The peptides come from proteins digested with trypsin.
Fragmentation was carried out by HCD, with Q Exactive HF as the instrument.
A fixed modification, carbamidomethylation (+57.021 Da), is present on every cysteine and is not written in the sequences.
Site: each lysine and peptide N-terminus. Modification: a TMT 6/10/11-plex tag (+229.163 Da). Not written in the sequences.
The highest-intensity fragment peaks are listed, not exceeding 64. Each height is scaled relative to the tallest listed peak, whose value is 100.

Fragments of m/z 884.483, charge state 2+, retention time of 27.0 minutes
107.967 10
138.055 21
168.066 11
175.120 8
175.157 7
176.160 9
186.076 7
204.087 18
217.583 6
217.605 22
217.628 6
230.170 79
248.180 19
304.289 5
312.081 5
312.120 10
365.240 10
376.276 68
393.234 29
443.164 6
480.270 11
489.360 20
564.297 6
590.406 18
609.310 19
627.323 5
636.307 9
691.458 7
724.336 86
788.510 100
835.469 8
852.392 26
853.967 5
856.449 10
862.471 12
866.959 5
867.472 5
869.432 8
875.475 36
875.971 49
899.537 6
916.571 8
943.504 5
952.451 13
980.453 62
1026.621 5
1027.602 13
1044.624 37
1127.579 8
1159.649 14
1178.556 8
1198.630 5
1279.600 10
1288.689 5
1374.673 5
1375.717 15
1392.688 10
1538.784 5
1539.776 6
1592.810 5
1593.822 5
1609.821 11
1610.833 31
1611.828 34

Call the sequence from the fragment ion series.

Precursor neutral mass is 1766.951 Da (m/z 884.483, charge state 2+).

y series, reading in from the C-terminus, initial value water plus a proton (19.018):
y1 376.276: +357.258 = K(+229.16)
y2 489.360: +113.084 = L/I
y3 590.406: +101.046 = T
y4 691.458: +101.052 = T
y5 788.510: +97.052 = P
y6 916.571: +128.061 = Q
y7 1044.624: +128.053 = Q
y8 1159.649: +115.025 = D
y9 1288.689: +129.040 = E
y10 1375.717: +87.028 = S
From the last y ion to the intact peptide (MH+): 392.24 = Y with the terminal +229.16

b series, N-terminal end first, starting from the mass of a proton (1.007):
b1 393.234: +392.227 = Y with the terminal +229.16
b2 480.270: +87.036 = S
b3 609.310: +129.040 = E
b4 724.336: +115.026 = D
b5 852.392: +128.056 = Q
b6 980.453: +128.061 = Q
b8 1178.556: +198.103 = possibly P + T (order not shown)
b9 1279.600: +101.044 = T
b10 1392.688: +113.088 = L/I
From the final b ion to the full peptide (MH+, water subtracted): 357.26 = K(+229.16)

Peptide matched to the spectrum: YSEDQQPTTLK, computed mass 1766.946 Da. The masses do not tell L from I, so that choice is not read from the ladders.

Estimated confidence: 0.99
Explained peaks:
- y1, 376.276
- y2, 489.360
- y3, 590.406
- y4, 691.458
- y5, 788.510
- y6, 916.571
- y7, 1044.624
- y8, 1159.649
- y9, 1288.689
- y10, 1375.717
- b1, 393.234
- b2, 480.270
- b3, 609.310
- b4, 724.336
- b5, 852.392
- b6, 980.453
- b8, 1178.556
- b9, 1279.600
- b10, 1392.688
- y6-NH3, 899.537
- y7-H2O, 1026.621
- y7-NH3, 1027.602
- b10-H2O, 1374.673
- a1, 365.240
- a6, 952.451
- precursor-H2O++, 875.475
- precursor-NH3++, 875.971
- tag ion, 230.170